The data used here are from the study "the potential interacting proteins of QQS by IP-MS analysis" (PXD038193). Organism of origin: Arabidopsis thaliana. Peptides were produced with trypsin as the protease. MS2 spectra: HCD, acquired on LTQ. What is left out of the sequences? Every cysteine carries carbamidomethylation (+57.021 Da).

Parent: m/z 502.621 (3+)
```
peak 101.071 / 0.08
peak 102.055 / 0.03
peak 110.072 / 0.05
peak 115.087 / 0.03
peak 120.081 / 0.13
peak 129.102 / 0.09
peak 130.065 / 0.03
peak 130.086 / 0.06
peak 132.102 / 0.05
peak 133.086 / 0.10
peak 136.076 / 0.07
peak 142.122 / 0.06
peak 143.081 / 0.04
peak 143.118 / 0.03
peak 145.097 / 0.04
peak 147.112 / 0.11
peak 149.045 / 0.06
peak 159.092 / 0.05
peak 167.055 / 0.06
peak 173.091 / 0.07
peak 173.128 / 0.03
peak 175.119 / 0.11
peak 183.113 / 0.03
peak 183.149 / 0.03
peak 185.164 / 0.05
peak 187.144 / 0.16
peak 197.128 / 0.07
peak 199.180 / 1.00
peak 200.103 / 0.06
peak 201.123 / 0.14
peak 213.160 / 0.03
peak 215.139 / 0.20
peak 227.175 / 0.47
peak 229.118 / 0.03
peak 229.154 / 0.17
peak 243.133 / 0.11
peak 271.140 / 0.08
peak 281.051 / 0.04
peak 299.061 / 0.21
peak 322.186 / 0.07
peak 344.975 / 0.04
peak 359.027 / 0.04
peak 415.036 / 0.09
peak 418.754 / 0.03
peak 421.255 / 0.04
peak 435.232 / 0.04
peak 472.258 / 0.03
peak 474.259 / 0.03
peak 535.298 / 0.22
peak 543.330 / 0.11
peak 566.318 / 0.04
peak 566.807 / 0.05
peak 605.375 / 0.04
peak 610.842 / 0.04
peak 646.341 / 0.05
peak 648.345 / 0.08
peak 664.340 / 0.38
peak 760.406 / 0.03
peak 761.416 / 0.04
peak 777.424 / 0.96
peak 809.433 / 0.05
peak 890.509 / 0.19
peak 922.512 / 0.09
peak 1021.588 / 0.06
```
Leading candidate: ITAAQVLEHPWIK
Match probability: 99%
Formula: C71H112N18O18
Theoretical neutral mass: 1504.8402 Da
Matched intensity: 19%
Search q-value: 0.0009
Observed mass: 1504.841 Da
Order taken from the database: I1-T2, A4-Q5, E8-H9, P10-I12
Interpreted peaks:
```
peak 101.071 / 0.08 "immonium Q"
peak 102.055 / 0.03 "immonium E"
peak 110.072 / 0.05 "immonium H"
peak 115.087 / 0.03 "none"
peak 120.081 / 0.13 "none"
peak 129.102 / 0.09 "y1-H2O"
peak 130.065 / 0.03 "none"
peak 130.086 / 0.06 "y1-NH3"
peak 132.102 / 0.05 "none"
peak 133.086 / 0.10 "none"
peak 136.076 / 0.07 "none"
peak 142.122 / 0.06 "none"
peak 143.081 / 0.04 "none"
peak 143.118 / 0.03 "none"
peak 145.097 / 0.04 "none"
peak 147.112 / 0.11 "y1"
peak 149.045 / 0.06 "none"
peak 159.092 / 0.05 "immonium W"
peak 167.055 / 0.06 "none"
peak 173.091 / 0.07 "none"
peak 173.128 / 0.03 "none"
peak 175.119 / 0.11 "none"
peak 183.113 / 0.03 "none"
peak 183.149 / 0.03 "none"
peak 185.164 / 0.05 "none"
peak 187.144 / 0.16 "a2"
peak 197.128 / 0.07 "b2-H2O"
peak 199.180 / 1.00 "none"
peak 200.103 / 0.06 "none"
peak 201.123 / 0.14 "none"
peak 213.160 / 0.03 "none"
peak 215.139 / 0.20 "b2"
peak 227.175 / 0.47 "none"
peak 229.118 / 0.03 "none"
peak 229.154 / 0.17 "none"
peak 243.133 / 0.11 "none"
peak 271.140 / 0.08 "none"
peak 281.051 / 0.04 "none"
peak 299.061 / 0.21 "none"
peak 322.186 / 0.07 "none"
peak 344.975 / 0.04 "none"
peak 359.027 / 0.04 "none"
peak 415.036 / 0.09 "none"
peak 418.754 / 0.03 "none"
peak 421.255 / 0.04 "none"
peak 435.232 / 0.04 "none"
peak 472.258 / 0.03 "none"
peak 474.259 / 0.03 "none"
peak 535.298 / 0.22 "none"
peak 543.330 / 0.11 "y4"
peak 566.318 / 0.04 "y9-H2O++"
peak 566.807 / 0.05 "y9-NH3++"
peak 605.375 / 0.04 "none"
peak 610.842 / 0.04 "y10++"
peak 646.341 / 0.05 "none"
peak 648.345 / 0.08 "none"
peak 664.340 / 0.38 "none"
peak 760.406 / 0.03 "none"
peak 761.416 / 0.04 "none"
peak 777.424 / 0.96 "none"
peak 809.433 / 0.05 "y6"
peak 890.509 / 0.19 "none"
peak 922.512 / 0.09 "y7"
peak 1021.588 / 0.06 "y8"
```